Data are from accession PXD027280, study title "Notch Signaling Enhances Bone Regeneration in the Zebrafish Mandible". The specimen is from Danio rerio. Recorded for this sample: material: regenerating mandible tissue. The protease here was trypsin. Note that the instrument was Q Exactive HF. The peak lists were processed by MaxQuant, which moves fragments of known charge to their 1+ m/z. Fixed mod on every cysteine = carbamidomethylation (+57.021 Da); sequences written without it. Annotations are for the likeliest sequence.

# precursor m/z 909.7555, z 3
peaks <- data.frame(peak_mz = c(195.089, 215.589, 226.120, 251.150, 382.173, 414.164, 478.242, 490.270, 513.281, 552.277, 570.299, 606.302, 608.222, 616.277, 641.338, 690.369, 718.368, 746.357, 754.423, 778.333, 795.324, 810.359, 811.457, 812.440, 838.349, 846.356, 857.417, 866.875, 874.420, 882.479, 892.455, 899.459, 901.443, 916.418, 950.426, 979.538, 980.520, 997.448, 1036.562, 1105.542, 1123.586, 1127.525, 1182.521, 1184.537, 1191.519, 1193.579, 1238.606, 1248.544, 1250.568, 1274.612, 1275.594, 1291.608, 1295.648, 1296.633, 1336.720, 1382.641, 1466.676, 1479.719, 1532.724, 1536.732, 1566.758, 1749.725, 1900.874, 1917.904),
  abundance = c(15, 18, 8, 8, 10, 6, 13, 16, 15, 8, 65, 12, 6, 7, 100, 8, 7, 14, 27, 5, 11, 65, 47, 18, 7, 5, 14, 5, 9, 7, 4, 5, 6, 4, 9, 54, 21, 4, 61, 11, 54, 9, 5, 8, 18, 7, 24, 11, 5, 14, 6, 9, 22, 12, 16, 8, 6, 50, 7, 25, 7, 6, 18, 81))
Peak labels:
513.281	y(5)
570.299	y(6) +G
641.338	y(7) +A
754.423	y(8) +I
811.457	y(9) +G
882.479	y(10) +A
979.538	y(11) +P
490.270	y(11)^2
1036.562	y(12) +G
1123.586	y(13) +S
1238.606	y(14) +D
1295.648	y(15) +G
1479.719	y(17) +PS
1536.732	y(18) +G
874.420	y(20)^2 +PN
1917.904	y(22) +P[Oxidation]G
195.089	b(2) +GH
478.242	b(5) +P[Oxidation]GL
606.302	b(6) +Q
810.359	b(8) +GM[Oxidation]
1191.519	b(12)
1248.544	b(13) +G
846.356	b(18)^2
1900.874	y(22)-17
746.357	b(8)-64
1127.525	b(12)-64
226.120	internal-GPA
382.173	internal-P[Oxidation]GPN
616.277	internal-P[Oxidation]GLQGM[Oxidation]
Peptide call: GHP[Oxidation]GLQGM[Oxidation]P[Oxidation]GPNGPSGDSGPAGIAGPSGPR
P(correct): 70%
Not ruled out: something else (confidence 30%)